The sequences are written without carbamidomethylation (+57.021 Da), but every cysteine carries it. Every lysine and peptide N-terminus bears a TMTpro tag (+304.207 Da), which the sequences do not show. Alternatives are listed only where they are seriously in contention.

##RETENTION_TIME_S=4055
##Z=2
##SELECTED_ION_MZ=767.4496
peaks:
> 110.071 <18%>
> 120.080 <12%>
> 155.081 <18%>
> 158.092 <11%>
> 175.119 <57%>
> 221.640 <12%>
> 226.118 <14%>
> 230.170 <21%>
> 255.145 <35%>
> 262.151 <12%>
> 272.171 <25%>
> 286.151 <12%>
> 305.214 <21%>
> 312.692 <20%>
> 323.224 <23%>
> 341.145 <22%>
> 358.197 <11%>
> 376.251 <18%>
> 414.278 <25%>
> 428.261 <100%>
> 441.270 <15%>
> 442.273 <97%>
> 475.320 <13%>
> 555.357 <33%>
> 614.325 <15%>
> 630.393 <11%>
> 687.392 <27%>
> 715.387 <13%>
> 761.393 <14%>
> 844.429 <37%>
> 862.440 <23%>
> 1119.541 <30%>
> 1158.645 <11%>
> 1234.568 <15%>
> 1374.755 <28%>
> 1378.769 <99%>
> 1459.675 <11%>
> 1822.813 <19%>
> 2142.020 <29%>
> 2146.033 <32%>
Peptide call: AVATQELTLQR
Estimated probability: 0.90
Modifications: only the fixed ones; Formula: C60[13C]7H117N17[15N]2O21; Error: -0.0 ppm; Bonds covered: 4 of 10; From protein: Activator of 90 kDa heat shock protein ATPase homolog 2 (Ahsa2, Q8N9S3); Location: 169-179; Organism: Mus musculus; Measured neutral mass: 1532.885 Da; Order not shown by the fragments: A3-E6, L7-Q10
Peak labels: 175.119 = y1 | 630.393 = y5 | 1158.645 = y10 | 376.251 = b1 | 475.320 = b2 | 158.092 = y1-NH3 | 286.151 = y2-NH3 | 305.214 = cleaved tag
Further peaks fit a co-eluting peptide: HLCEPGADGAETFADGVPR/3 at m/z 768.37, with 272.171 = y2 | 428.261 = y4 | 555.357 = b2 | 614.325 = y6 | 715.387 = b3 | 761.393 = y7 | 844.429 = b4 | 862.440 = y8 | 1119.541 = y11 | 1234.568 = y12 | 1459.675 = y15

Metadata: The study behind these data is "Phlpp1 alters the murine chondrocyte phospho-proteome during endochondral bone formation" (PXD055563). The sample under study is from Mus musculus. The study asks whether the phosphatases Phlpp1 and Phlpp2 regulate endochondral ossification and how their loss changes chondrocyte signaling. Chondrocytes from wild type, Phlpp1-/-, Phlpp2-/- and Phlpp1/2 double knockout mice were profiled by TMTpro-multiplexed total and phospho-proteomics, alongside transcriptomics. Sample details: material: chondrocytes; extract: total protein (unenriched); fraction: 01. The proteins had been digested by trypsin. The instrument was Orbitrap Fusion Lumos.